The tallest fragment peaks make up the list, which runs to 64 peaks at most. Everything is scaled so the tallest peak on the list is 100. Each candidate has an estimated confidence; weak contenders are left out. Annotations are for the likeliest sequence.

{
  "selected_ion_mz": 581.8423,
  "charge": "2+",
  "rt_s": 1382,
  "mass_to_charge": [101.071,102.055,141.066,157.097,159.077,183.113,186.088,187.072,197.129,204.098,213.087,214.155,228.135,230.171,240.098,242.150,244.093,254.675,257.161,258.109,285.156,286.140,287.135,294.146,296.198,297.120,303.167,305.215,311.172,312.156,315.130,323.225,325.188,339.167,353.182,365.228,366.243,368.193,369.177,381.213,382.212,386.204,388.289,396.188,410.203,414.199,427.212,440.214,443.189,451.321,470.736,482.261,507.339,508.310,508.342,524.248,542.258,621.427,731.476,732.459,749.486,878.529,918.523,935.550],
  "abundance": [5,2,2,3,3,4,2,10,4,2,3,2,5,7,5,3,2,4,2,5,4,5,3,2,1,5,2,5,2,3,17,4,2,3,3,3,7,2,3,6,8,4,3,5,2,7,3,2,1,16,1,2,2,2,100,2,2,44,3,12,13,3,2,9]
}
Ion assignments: {"y(1) +K[TMTpro]": 451.32, "y(2) +G": 508.34, "y(3) +L": 621.43, "y(4) +Q": 749.49, "y(5) +E": 878.53, "y(6) +G": 935.55, "b(3) +GAV": 228.14, "b(4) +G": 285.16, "b(5) +E": 414.20, "b(6) +Q": 542.26, "y(4)-H2O": 731.48, "y(4)-NH3": 732.46, "y(6)-NH3": 918.52, "b(5)-H2O": 396.19, "b(6)-H2O": 524.25, "a(2)": 101.07, "a(4)": 257.16, "a(5)": 386.20, "int(VG)": 157.10, "int(GE-CO)": 159.08, "int(GE)": 187.07, "int(QL-CO)": 214.16, "int(EQ-H2O)": 240.10, "int(QL)": 242.15, "int(EQ)": 258.11, "int(VGE)": 286.14, "int(GEQ-H2O)": 297.12, "int(GEQ)": 315.13, "Imm-E": 102.06, "cleaved tag": 305.22}
Peptide matches: {"GAVGEQLGK[TMTpro]": 0.99}
Mass error: +1.9 ppm; Bonds covered: 6 of 8; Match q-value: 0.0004; Taxon: Mus musculus; Precursor neutral mass: 1161.670 Da; Order not fixed by the main ion series: G1-V3

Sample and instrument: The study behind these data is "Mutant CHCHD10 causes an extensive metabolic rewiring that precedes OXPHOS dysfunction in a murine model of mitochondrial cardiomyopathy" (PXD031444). Taxonomy: Mus musculus. Sample conditions: material: heart. Digest: trypsin. Measured on Orbitrap Fusion Lumos (HCD).